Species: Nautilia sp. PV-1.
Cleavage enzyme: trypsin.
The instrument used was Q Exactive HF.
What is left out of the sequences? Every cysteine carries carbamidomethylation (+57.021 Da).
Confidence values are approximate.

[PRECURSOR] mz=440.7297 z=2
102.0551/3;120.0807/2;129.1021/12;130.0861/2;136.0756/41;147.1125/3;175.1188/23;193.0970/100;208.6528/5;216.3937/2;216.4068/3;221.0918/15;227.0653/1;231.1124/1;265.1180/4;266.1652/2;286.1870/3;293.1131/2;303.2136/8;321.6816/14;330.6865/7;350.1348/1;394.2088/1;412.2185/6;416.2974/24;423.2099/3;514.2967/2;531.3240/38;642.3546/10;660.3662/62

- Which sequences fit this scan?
  1) GYEDIKR, 0.99

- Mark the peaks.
  102.0551  imm(E)
136.0756  imm(Y)
175.1188  y1+
193.0970  a2+
221.0918  b2+
265.1180  internal-YE-CO
266.1652  y4++
286.1870  y2-NH3+
293.1131  internal-YE
303.2136  y2+
321.6816  y5-H2O++
330.6865  y5++
350.1348  b3+
412.2185  y6++
416.2974  y3+
514.2967  y4-NH3+
531.3240  y4+
642.3546  y5-H2O+
660.3662  y5+

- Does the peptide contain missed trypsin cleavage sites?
  The sequence shows 1: after K6.

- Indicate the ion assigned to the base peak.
  That peak, m/z 193.0970, is a2+: the first 2 residues (GY), charge 1+, minus CO.

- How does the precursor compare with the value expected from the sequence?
  The deviation from the calculated m/z of 440.7298 is -0.2 ppm.